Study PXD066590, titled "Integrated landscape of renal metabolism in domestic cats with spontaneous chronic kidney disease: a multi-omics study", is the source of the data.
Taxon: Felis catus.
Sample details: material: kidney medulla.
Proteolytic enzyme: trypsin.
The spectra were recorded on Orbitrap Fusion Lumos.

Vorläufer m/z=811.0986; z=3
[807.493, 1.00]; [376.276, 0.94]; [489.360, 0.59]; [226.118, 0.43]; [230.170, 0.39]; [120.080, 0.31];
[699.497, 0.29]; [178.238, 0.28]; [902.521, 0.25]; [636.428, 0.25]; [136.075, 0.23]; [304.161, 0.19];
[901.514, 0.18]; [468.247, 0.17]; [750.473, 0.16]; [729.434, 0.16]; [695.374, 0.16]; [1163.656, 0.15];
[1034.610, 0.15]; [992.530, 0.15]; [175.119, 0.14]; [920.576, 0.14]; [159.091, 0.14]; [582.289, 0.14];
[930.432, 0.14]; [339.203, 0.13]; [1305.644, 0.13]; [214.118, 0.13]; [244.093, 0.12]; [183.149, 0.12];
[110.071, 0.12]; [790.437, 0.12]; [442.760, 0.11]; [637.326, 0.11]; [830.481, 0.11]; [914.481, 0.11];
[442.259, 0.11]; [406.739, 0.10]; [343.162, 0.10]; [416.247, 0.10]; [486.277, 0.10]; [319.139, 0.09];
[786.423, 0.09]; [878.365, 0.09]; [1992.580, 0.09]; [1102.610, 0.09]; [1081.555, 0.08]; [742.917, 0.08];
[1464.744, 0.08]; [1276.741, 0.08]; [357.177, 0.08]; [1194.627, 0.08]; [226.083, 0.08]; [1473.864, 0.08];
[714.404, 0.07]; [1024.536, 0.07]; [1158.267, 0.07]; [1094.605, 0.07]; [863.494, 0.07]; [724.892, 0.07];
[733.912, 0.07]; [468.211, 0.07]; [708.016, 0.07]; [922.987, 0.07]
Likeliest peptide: VNESSLNWPQLENIGNFIK(tmt), 99%
Mods: a TMT 6/10/11-plex tag on K19 | Formula: C107[13C]4H172N27[15N]O33 | Monoisotopic mass: 2430.2746 Da | Precursor error: -0.3 ppm | Bond coverage: 12 of 18 | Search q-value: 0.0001 | From protein: Calponin (CNN3, A0ABI7Y7Y3) | Protein positions: 136-154 | Order taken from the database: V1-N2, S4-W8, P9-Q10
Peak assignments:
376.276 y1
489.360 y2
636.428 y3
750.473 y4
807.493 y5
920.576 y6
1034.610 y7
1163.656 y8
1276.741 y9
214.118 b2
343.162 b3
930.432 b8
742.917 y11-NH3^2
226.083 NE-H2O internal
226.118 PQ internal
244.093 NE internal
319.139 GNF internal
339.203 PQL internal
357.177 LEN internal
468.247 PQLE internal
582.289 PQLEN internal
695.374 PQLENI internal
120.080 imm. F
159.091 imm. W
230.170 tag ion